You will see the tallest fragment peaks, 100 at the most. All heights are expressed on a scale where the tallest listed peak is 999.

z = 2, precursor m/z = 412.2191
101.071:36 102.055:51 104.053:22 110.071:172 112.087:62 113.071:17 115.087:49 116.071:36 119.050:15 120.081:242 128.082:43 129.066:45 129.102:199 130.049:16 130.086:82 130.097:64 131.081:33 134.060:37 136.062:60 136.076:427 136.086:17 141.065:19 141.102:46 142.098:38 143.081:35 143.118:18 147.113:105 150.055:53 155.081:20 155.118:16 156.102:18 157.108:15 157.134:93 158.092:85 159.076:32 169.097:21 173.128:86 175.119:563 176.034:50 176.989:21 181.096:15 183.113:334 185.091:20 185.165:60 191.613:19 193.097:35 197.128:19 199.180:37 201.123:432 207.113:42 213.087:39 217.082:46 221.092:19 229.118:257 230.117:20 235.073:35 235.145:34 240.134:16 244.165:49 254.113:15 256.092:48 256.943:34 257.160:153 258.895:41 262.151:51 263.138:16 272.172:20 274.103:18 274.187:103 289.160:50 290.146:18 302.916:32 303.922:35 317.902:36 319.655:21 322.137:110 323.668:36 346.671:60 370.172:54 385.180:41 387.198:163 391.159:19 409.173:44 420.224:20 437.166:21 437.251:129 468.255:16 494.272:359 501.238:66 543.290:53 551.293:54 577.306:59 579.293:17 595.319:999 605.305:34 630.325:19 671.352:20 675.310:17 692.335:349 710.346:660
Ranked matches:
#1 LDTGYVR [firm]
Formula: C36H58N10O12 | Calculated monoisotopic mass: 822.4236 Da | Precursor error: +0.1 ppm | Share of listed intensity explained: 60% | Bonds covered: 6 of 6 | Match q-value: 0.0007
Fragment assignments: 175.12 = y1, 274.19 = y2, 437.25 = y3, 494.27 = y4, 595.32 = y5, 710.35 = y6, 229.12 = b2, 157.11 = y1-H2O, 158.09 = y1-NH3, 257.16 = y2-NH3, 420.22 = y3-NH3, 577.31 = y5-H2O, 289.16 = y5-H2O++, 692.34 = y6-H2O, 346.67 = y6-H2O++, 201.12 = a2, 131.08 = int TG-CO, 141.07 = int TG-H2O, 159.08 = int TG, 193.10 = int GY-CO, 217.08 = int DT, 221.09 = int GY, 235.15 = int YV-CO, 256.09 = int DTG-H2O, 263.14 = int YV, 274.10 = int DTG, 322.14 = int TGY, 437.17 = int DTGY, 112.09 = immonium R-NH3, 136.08 = immonium Y

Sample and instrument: Biological source: Drosophila melanogaster. Cleavage enzyme: trypsin. These are HCD spectra acquired on Q Exactive.